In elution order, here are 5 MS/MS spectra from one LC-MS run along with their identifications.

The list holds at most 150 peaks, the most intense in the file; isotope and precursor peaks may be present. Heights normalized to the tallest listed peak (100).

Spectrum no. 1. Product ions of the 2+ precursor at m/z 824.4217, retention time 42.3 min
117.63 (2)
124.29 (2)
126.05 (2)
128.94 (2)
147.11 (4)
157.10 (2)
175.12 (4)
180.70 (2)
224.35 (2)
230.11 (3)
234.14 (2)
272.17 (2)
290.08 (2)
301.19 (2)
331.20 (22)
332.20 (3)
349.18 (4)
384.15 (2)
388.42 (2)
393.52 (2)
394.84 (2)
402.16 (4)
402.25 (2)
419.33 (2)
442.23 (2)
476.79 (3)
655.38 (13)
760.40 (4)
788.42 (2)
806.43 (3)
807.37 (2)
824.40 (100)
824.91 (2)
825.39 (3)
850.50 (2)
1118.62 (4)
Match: GDQTQSTFKPVQPSK (fairly confident)
Mods: none
From protein: E3 ubiquitin/ISG15 ligase TRIM25 (Trim25, Q61510)
Residues: 368-382
Fragment matches:
mz,ion
147.11,y1
234.14,y2
331.20,y3
655.38,y6
1118.62,y10
402.16,b4
442.23,y4-NH3
384.15,b4-H2O
230.11,internal QT
332.20,y3 M+1

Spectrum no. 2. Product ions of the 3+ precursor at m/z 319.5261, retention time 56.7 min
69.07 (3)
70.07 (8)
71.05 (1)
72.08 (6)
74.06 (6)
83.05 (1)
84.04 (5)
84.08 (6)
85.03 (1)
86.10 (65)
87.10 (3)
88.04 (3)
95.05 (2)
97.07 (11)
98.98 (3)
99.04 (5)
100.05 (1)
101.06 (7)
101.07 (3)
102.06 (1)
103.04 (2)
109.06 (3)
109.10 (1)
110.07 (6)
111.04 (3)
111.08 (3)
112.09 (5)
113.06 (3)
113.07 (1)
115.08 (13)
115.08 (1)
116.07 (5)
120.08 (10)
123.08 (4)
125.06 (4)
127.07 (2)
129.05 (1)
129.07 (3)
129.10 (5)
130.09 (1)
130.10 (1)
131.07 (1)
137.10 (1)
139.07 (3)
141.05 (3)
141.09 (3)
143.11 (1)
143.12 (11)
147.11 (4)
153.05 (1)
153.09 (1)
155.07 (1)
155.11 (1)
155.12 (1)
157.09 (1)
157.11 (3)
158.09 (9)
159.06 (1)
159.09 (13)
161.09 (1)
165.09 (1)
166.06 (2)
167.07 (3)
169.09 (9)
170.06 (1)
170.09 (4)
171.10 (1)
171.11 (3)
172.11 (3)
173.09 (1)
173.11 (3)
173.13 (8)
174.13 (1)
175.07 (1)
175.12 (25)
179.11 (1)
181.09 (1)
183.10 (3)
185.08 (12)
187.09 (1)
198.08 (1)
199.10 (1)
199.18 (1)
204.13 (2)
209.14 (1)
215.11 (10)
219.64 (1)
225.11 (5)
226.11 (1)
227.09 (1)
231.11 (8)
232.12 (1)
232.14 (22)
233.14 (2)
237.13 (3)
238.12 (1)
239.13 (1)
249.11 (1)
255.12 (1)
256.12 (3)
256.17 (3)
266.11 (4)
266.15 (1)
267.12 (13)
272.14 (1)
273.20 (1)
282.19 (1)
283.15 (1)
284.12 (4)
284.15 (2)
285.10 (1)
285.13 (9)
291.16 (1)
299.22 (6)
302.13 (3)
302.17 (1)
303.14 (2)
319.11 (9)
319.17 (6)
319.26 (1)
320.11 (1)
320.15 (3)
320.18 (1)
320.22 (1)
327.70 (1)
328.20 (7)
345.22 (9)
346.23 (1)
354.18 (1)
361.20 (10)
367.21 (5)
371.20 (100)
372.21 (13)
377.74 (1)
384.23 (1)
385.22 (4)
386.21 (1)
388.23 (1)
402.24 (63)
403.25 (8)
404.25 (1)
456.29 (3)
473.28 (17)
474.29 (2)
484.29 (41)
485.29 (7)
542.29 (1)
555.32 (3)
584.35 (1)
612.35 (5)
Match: RVDIAGLGR (confident)
Mods: none
From protein: Putative pre-mRNA-splicing factor ATP-dependent RNA helicase DHX32 (Dhx32, Q8BZS9)
Residues: 436-444
Fragment matches:
mz,ion
175.12,y1
232.14,y2
345.22,y3
173.11,y3(2+)
402.24,y4
473.28,y5
256.17,b2
371.20,b3
484.29,b4
555.32,b5
612.35,b6
157.11,y1-H2O
158.09,y1-NH3
215.11,y2-NH3
328.20,y3-NH3
384.23,y4-H2O
385.22,y4-NH3
120.08,b2-NH3(2+)
354.18,b3-NH3
456.29,a4
584.35,a6
101.07,internal AG-CO
129.07,internal AG
143.12,internal GL-CO
171.11,internal GL
72.08,immonium V
86.10,immonium L/I
88.04,immonium D
112.09,immonium R-NH3
87.10,immonium L/I M+1
233.14,y2 M+1
346.23,y3 M+1
372.21,b3 M+1
403.25,y4 M+1
404.25,y4 M+2
474.29,y5 M+1
485.29,b4 M+1

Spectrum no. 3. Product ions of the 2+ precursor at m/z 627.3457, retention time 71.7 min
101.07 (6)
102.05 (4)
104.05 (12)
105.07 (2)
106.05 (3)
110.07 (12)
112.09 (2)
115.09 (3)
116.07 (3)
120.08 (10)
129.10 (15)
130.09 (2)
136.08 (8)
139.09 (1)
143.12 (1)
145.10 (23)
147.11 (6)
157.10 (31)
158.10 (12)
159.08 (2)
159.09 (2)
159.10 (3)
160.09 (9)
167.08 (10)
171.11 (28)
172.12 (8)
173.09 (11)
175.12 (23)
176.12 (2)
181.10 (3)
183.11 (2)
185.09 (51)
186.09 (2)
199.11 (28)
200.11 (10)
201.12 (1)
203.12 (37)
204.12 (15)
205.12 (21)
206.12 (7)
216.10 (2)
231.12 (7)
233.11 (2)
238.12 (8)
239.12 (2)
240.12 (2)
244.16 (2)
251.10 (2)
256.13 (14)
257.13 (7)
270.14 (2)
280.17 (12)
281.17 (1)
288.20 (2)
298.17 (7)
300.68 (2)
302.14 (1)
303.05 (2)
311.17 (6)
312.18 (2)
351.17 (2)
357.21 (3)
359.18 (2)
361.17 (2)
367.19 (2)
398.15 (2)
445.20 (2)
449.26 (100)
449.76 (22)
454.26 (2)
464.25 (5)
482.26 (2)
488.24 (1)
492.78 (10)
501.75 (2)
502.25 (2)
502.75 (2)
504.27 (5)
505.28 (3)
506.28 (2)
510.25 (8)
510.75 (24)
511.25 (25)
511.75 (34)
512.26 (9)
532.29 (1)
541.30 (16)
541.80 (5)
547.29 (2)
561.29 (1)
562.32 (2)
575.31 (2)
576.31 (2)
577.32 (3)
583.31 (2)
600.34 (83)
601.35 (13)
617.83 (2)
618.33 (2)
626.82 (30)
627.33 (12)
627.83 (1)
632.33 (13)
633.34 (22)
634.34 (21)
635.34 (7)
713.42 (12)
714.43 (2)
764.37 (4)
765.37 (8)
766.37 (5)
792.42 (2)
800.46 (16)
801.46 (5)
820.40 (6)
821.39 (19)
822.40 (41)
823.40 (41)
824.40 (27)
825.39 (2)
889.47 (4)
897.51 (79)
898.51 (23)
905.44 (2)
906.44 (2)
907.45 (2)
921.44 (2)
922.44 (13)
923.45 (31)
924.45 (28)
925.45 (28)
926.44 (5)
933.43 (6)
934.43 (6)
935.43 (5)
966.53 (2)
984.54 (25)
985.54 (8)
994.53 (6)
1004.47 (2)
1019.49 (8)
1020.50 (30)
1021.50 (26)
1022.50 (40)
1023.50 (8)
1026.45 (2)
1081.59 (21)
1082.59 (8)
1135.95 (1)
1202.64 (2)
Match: TAPSPSLPQSLR (confident)
Mods: none
From protein: Zinc finger protein 180 (Zfp180, Q6NZI9)
Residues: 299-310
Fragment matches:
mz,ion
175.12,y1
288.20,y2
600.34,y5
713.42,y6
357.21,y6(2+)
800.46,y7
897.51,y8
449.26,y8(2+)
984.54,y9
492.78,y9(2+)
1081.59,y10
541.30,y10(2+)
173.09,b2
270.14,b3
966.53,y9-H2O
145.10,a2
238.12,internal APS-H2O
256.13,internal APS
280.17,internal PSL-H2O
298.17,internal PSL
482.26,internal PSPSL
101.07,immonium Q
112.09,immonium R-NH3
176.12,y1 M+1
239.12,internal APS-H2O M+1
281.17,internal PSL-H2O M+1
449.76,y8(2+) M+1
541.80,y10(2+) M+1
601.35,y5 M+1
714.43,y6 M+1
801.46,y7 M+1
898.51,y8 M+1
985.54,y9 M+1
1082.59,y10 M+1

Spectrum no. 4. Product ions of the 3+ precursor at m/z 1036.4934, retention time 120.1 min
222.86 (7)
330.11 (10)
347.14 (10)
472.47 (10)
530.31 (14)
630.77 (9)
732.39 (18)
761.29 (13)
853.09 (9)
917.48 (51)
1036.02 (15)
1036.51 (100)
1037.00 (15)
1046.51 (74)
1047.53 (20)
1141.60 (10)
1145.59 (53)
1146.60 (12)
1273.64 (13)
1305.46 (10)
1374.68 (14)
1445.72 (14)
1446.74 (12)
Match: EAM[Oxidation]C[Carbamidomethyl]PGVSGEDSSLLLATQVEGQTTNLQR (fairly confident)
Mods: oxidation on M3 and carbamidomethylation on C4
From protein: Junction plakoglobin (Jup, Q02257)
Residues: 87-115
Fragment matches:
mz,ion
530.31,y4
732.39,y6
917.48,y8
1046.51,y9
1145.59,y10
1273.64,y11
1374.68,y12
1445.72,y13
761.29,b7
330.11,b3-H2O
1305.46,b13-H2O

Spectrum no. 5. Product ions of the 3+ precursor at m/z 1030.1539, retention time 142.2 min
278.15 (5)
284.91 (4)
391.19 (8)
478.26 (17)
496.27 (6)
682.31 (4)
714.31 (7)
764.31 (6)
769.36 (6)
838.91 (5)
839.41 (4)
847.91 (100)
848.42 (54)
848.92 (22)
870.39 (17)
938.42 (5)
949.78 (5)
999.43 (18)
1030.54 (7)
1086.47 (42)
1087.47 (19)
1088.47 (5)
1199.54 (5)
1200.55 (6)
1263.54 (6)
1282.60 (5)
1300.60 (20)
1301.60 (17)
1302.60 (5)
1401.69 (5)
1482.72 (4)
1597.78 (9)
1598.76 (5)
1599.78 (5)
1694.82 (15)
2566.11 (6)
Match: TYSSDDILDDGVLPPTVTLSETSYQSER (fairly confident)
Mods: none
From protein: LIM domain only 7 (Lmo7, A0AAQ4VMW3)
Residues: 749-776
Fragment matches:
mz,ion
391.19,y3
682.31,y5
769.36,y6
870.39,y7
999.43,y8
1086.47,y9
1199.54,y10
1300.60,y11
1597.78,y14
1694.82,y15
847.91,y15(2+)
1282.60,y11-H2O
1482.72,y13-H2O
838.91,y15-H2O(2+)
764.31,b7-H2O
1263.54,b12-H2O
496.27,internal PPTVT
839.41,y15-H2O(2+) M+1
848.42,y15(2+) M+1
848.92,y15(2+) M+2
1200.55,y10 M+1
1301.60,y11 M+1
1302.60,y11 M+2

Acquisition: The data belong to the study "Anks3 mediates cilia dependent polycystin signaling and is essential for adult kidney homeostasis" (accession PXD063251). Sample species: Mus musculus. Experimental condition: strain: Pkd1 flox/flox; Pax8rtTA; TetOCre; material: primary kidney cell culture; extract: anti-Anks3 immunoprecipitate, 75 kDa gel band. Peptides were produced with trypsin as the protease. The spectra were recorded on Q Exactive Plus.